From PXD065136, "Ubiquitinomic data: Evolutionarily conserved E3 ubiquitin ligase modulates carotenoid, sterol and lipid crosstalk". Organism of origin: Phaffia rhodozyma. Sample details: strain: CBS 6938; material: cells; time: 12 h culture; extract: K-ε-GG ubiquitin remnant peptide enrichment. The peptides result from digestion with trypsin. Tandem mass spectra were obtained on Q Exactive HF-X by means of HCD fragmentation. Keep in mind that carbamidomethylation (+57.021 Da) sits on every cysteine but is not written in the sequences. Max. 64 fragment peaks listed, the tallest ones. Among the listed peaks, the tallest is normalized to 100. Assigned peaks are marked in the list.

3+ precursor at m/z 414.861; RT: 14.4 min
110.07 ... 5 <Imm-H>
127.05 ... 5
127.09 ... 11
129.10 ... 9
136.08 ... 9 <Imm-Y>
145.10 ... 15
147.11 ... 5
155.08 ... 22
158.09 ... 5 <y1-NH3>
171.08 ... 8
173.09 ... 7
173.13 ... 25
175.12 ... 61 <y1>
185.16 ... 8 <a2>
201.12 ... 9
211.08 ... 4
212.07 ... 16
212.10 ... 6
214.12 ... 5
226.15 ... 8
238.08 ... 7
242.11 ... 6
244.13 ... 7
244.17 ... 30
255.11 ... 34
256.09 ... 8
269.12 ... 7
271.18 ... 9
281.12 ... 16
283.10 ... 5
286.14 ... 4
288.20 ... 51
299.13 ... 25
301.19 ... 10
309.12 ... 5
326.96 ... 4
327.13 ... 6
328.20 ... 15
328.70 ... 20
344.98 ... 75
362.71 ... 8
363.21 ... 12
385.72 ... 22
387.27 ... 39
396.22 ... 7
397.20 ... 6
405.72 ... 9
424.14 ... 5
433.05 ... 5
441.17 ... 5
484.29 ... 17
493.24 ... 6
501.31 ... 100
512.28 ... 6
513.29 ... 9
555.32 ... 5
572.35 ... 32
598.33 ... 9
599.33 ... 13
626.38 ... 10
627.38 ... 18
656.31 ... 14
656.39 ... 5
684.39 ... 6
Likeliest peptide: VLEYCEHHR
ID confidence: 0.45
Close rivals: none found